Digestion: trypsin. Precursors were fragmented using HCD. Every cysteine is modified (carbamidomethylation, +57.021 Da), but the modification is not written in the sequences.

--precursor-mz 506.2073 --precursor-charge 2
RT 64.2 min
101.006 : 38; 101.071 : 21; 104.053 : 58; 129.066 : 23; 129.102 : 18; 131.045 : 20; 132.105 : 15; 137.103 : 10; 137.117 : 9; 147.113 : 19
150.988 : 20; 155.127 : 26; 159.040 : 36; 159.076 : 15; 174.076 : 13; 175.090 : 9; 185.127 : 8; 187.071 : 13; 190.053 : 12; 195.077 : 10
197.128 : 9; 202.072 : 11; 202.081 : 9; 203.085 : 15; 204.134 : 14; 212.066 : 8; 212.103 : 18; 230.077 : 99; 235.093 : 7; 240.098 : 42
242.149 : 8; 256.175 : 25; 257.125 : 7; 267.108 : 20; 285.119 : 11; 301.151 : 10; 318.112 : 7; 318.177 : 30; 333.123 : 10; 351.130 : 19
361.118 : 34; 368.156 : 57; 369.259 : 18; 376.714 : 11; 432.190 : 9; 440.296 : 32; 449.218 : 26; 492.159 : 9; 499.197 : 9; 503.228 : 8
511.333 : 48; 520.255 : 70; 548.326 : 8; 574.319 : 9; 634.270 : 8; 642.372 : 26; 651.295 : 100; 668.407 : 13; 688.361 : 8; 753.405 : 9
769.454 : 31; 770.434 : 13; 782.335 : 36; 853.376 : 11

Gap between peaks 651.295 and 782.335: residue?
The match is methionine (M): gap 131.040, residue mass 131.040.

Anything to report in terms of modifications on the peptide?
Yes, this peptide has carbamylation on the N-terminus.

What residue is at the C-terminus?
Lysine, written K.

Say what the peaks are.
y1+ +K (147.113) | y2+ +G (204.134) | y3+ +N (318.177) | y4+ +M (449.218) | y5+ +A (520.255) | y6+ +M (651.295) | y7+ +M (782.335) | y8+ +A (853.376) | b1+ +(carb)-D (159.040) | b2+ +A (230.077) | b3+ +M (361.118) | b4+ +M (492.159) | y1-H2O+ (129.102) | y3-NH3+ (301.151) | y4-NH3+ (432.190) | y5-NH3+ (503.228) | y6-NH3+ (634.270) | b2-H2O+ (212.066) | a1+ (131.045) | a2+ (202.081) | a3+ (333.123) | int. AM-CO (175.090) | int. AM (203.085) | imm(M) (104.053)

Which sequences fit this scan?
(carb)-DAMMAMNGK
Match probability: 0.99
Could also be: n/a

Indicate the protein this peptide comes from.
Cold-inducible RNA-binding protein (CIRBP, Q14011), residues 62 to 70.